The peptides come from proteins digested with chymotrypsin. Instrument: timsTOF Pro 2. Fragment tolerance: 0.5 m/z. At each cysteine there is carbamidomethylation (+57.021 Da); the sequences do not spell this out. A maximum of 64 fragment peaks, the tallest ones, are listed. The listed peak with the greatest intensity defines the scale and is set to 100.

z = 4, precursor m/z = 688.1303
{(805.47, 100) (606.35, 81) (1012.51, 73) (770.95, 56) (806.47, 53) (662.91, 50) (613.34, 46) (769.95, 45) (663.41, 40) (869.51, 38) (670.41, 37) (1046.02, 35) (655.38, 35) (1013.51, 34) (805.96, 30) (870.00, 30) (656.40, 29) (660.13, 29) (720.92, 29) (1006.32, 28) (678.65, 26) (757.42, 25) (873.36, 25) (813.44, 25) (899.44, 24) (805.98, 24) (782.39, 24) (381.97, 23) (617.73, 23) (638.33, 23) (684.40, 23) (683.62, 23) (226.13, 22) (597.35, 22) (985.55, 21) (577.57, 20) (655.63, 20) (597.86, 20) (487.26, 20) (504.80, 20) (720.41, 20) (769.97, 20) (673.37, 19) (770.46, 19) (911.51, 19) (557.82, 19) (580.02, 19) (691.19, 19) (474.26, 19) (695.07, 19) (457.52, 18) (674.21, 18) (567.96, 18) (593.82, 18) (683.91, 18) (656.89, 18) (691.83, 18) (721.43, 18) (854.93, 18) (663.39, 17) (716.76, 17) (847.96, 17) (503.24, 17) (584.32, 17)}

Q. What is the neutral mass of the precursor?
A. By the relation M = (m/z − 1.00728) × 4, M is 2748.492 Da.

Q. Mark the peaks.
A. 662.91 is y12^2, 720.41 is y13^2 +D, 769.95 is y14^2 +V, 805.47 is y15^2 +A, 869.51 is y16^2 +K, 670.41 is y19^3 +TGI, 613.34 is b5, 899.44 is b8 +QTG, 1012.51 is b9 +I, 606.35 is b11^2 +KA, 813.44 is b15^2, 584.32 is y5-18, 911.51 is b17^2 or y8-17, 683.91 is prec-18^4, 1013.51 is b9 iso1

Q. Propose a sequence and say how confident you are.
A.
#1 VREPMQTGIKAVDSLVPIGRGQREL [firm]

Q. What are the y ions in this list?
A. y12, y13, y14, y15, y16 and y19.

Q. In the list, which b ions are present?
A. b5, b8, b9, b11 and b15.